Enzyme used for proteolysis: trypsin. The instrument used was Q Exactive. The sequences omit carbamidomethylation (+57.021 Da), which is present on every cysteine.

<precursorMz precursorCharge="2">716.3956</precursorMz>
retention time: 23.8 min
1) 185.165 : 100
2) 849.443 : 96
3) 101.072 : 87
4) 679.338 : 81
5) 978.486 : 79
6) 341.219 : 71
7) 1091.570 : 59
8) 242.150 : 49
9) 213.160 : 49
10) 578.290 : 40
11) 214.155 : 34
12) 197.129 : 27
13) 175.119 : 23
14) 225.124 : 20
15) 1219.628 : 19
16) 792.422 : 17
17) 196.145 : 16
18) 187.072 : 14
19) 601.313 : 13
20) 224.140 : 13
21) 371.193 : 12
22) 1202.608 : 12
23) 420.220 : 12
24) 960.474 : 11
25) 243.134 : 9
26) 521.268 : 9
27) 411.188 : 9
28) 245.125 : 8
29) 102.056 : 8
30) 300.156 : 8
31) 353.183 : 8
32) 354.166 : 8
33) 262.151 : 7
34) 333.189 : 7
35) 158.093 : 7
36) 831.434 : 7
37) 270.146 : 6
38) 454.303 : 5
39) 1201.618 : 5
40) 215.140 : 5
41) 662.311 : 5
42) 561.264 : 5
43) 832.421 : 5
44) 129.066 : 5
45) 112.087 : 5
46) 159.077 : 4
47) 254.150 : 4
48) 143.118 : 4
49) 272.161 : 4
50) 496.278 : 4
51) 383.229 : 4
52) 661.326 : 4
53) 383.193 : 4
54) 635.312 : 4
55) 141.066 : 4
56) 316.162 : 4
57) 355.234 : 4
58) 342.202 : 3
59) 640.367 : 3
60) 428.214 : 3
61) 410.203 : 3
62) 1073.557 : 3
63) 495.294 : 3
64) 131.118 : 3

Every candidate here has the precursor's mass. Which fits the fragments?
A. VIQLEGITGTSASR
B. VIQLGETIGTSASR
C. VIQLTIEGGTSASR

Pick A, VIQLEGITGTSASR. Totals of matched b and y ions: 16 for A, 14 for B and 13 for C.

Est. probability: 99%
Ions assigned: 101.072 is imm. Q; 102.056 is imm. E; 112.087 is imm. R-NH3; 141.066 is internal TG-H2O; 158.093 is y1-NH3; 159.077 is internal TG; 175.119 is y1; 185.165 is a2; 187.072 is internal EG; 197.129 is internal IT-H2O; 213.160 is b2; 214.155 is internal IQ-CO; 215.140 is internal IT; 225.124 is internal LE-H2O; 242.150 is internal IQ; 243.134 is internal LE; 245.125 is y2-NH3; 254.150 is internal GIT-H2O; 262.151 is y2; 272.161 is internal GIT; 300.156 is internal LEG; 316.162 is y3-NH3; 333.189 is y3; 341.219 is b3; 353.183 is internal QLE-H2O; 355.234 is internal IQL; 371.193 is internal QLE; 420.220 is y4; 428.214 is internal QLEG; 454.303 is b4; 521.268 is y5; 561.264 is y6-NH3; 578.290 is y6; 601.313 is y12-H2O²⁺; 640.367 is b6; 661.326 is y7-H2O; 662.311 is y7-NH3; 679.338 is y7; 792.422 is y8; 831.434 is y9-H2O; 832.421 is y9-NH3; 849.443 is y9; 960.474 is y10-H2O; 978.486 is y10; 1073.557 is y11-H2O; 1091.570 is y11; 1201.618 is y12-H2O; 1202.608 is y12-NH3; 1219.628 is y12